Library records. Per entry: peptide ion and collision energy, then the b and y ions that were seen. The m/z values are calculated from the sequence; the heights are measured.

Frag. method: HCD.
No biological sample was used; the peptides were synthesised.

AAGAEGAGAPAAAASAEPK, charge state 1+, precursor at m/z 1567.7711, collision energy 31
244.166	29	y2
373.208	4	y3
444.245	5	y4
457.204	12	b6
528.241	16	b7
531.277	21	y5
585.263	30	b8
602.314	32	y6
656.300	59	b9
673.352	32	y7
744.389	20	y8
753.353	6	b10
824.390	17	b11
895.427	28	b12
912.479	100	y10
966.464	16	b13
983.516	10	y11
1037.501	7	b14
1040.537	20	y12
1168.596	14	y14
1324.613	7	b17

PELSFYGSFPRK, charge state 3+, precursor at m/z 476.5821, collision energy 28
147.113	2	y1
200.637	4	y3++
227.103	37	b2
274.171	10	y4++
303.214	2	y2
317.687	9	y5++
340.187	19	b3
346.198	20	y6++
400.267	67	y3
427.219	14	b4
427.730	21	y7++
501.264	13	y8++
544.780	26	y9++
547.335	27	y4
574.287	36	b5
601.322	46	y10++
634.367	31	y5
641.317	2	b11++
665.843	31	y11++
691.389	100	y6
737.350	3	b6
794.372	4	b7
854.452	25	y7
881.404	3	b8
1001.520	8	y8
1088.552	8	y9

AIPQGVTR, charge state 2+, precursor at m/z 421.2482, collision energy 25
175.119	1	y1
185.128	10	b2
276.167	1	y2
329.188	100	y6++
375.235	1	y3
385.730	1	y7++
432.257	7	y4
560.315	4	y5
657.368	29	y6

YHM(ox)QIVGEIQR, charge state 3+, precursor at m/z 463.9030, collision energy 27
175.119	5	y1
208.634	1	y3++
288.615	6	b4++
301.130	5	b2
301.666	1	y5++
303.178	6	y2
345.157	4	b5++
351.201	2	y6++
394.692	1	b6++
416.262	14	y3
448.165	5	b3
545.304	8	y4
576.224	31	b4
602.326	100	y5
608.295	1	b10++
689.308	27	b5
701.394	28	y6
788.376	2	b6
814.478	1	y7
845.397	1	b7
974.440	1	b8

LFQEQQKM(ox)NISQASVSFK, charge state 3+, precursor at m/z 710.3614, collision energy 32
147.113	21	y1
261.160	27	b2
294.181	14	y2
381.213	38	y3
389.218	13	b3
480.282	11	y4
518.261	9	b4
525.258	5	b8++
567.314	20	y5
582.279	10	b9++
614.306	3	y11++
638.351	34	y6
638.821	3	b10++
678.353	15	y12++
742.382	7	y13++
766.409	22	y7
774.378	9	b6
806.412	7	y14++
853.441	100	y8
870.933	13	y15++
902.473	4	b7
918.451	9	b16++
934.962	11	y16++
966.525	7	y9
1008.496	4	y17++
1080.568	10	y10
1163.551	11	b9
1227.604	7	y11